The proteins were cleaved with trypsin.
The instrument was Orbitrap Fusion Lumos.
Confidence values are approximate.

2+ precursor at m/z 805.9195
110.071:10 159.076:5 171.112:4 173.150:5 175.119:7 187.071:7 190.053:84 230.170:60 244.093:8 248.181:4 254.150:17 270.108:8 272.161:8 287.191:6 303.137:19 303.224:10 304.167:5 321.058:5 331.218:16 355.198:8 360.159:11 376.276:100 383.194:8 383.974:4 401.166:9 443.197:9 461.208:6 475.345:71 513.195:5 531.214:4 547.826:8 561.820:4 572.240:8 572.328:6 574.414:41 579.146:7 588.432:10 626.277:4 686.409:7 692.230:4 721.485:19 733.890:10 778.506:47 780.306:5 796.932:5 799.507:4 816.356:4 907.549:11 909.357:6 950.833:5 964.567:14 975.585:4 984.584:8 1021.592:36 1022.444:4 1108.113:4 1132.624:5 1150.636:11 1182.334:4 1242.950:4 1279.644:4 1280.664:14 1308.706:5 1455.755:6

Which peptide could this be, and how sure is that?
[+42.0106]-M[+15.9949]LGTEGGEGFVVK[+229.1629] [confident, 99%]

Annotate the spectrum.
y1 376.276
b1 190.053
y2 475.345
whole tag 230.170
y5 778.506
y3 574.414
y8 1021.592
y4 721.485
b2 303.137
internal LGT-H2O 254.150
y7 964.567
b3 360.159
y9 1150.636
y6 907.549
b4-H2O 443.197
internal EGG 244.093
b5-H2O 572.240
internal LGT 272.161
internal EG 187.071
b4 461.208
y11 1308.706
internal GFV 304.167
y9-H2O 1132.624
internal GT 159.076
internal LG 171.112

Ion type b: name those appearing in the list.
b1, b2, b3 and b4.

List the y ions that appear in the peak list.
y1, y2, y3, y4, y5, y6, y7, y8, y9 and y11.

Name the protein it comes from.
Heteroous nuclear ribonucleoprotein H1 (HNRNPH1, A0A8C0MIY8), residues 2 to 14.

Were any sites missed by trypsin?
Zero missed sites.